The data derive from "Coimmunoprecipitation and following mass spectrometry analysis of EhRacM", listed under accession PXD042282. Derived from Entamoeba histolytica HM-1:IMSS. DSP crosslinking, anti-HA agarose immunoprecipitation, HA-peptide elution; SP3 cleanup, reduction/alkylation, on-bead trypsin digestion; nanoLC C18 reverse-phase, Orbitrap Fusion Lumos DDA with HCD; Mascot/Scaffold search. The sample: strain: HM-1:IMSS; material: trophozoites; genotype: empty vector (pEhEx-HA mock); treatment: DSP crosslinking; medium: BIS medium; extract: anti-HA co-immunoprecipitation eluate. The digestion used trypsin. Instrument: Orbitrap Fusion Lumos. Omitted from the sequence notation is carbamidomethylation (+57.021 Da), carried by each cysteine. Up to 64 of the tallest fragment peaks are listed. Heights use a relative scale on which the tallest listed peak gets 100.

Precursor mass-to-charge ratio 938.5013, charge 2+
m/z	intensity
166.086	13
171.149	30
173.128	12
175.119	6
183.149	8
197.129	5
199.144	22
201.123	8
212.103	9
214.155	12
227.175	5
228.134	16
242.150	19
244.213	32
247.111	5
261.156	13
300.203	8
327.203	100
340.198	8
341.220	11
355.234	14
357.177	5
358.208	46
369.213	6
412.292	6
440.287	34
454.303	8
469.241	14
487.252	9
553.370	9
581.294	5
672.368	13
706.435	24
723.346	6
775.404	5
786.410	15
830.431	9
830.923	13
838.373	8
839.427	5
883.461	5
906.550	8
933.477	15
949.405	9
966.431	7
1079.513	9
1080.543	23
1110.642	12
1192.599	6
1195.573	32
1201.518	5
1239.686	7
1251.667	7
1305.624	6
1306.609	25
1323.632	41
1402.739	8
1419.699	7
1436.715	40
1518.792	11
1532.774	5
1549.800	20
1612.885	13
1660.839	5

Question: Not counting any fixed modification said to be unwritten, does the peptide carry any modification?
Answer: None.

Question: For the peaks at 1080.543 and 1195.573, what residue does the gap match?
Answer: That is a gap of 115.030, so it matches aspartate (D) (residue mass 115.027).

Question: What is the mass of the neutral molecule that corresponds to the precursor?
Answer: It is 1874.988 Da, since (m/z − 1.00728) × 2 gives that value.

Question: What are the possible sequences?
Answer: VVQLLQDFFNGKEPNK (prob. 0.99)

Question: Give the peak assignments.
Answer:
b3 327.203
y3 358.208
y11 1323.632
y12 1436.715
b4 440.287
y10 1195.573
a2 171.149
y11-NH3 1306.609
y9 1080.543
b2 199.144
y13 1549.800
int. QL 242.150
int. VQ 228.134
y8 933.477
y7 786.410
int. QLL 355.234
y4-H2O 469.241
y2 261.156
y14-NH3++ 830.923
y6 672.368
int. QL-CO 214.155
int. VQL 341.220
b13 1518.792
int. PN 212.103
y4 487.252
b5 553.370
y14-H2O++ 830.431
y3-H2O 340.198
int. VQLL 454.303
y12-NH3 1419.699
y11-H2O 1305.624
a4 412.292
y14++ 839.427
int. LQD 357.177
y14-NH3 1660.839
int. LL 227.175
y13++ 775.404
y13-NH3 1532.774

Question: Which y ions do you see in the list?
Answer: y2, y3, y4, y6, y7, y8, y9, y10, y11, y12, y13 and y14.

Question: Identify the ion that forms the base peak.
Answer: m/z 327.203 represents b3, namely the first 3 residues (VVQ), charge 1+.